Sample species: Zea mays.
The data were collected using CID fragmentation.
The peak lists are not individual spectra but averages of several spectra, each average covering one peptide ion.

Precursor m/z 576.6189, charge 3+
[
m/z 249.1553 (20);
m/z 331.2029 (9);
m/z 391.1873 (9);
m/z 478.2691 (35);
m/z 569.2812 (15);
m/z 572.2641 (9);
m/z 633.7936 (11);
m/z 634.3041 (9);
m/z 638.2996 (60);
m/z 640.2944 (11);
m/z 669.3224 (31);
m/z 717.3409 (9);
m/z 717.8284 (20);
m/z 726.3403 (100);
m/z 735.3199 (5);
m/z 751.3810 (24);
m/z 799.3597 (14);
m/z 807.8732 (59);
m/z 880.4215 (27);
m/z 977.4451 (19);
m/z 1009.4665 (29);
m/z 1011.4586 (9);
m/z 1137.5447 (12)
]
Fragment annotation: 331.2029 = y3 +VGR, 478.2691 = y4 +F, 638.2996 = y5 +C[+57.0215], 751.3810 = y6 +L, 880.4215 = y7 +E, 1009.4665 = y8 +E, 1137.5447 = y9 +K, 569.2812 = y9²⁺, 633.7936 = y10²⁺ +E, 669.3224 = y11²⁺ +A, 726.3403 = y12²⁺ +N, 807.8732 = y13²⁺ +Y, 391.1873 = b3 +LYN, 977.4451 = b8, 717.3409 = y12-H2O²⁺, 717.8284 = y12-NH3²⁺, 799.3597 = y13-NH3²⁺, 249.1553 = a2, 634.3041 = y10²⁺ isotope
Assignment: LYNAEKEELC[+57.0215]FVGR
Chance of being right: 0.99
Lower-ranked matches: none
Intensity explained: 94% | Cleavages seen: 11 of 13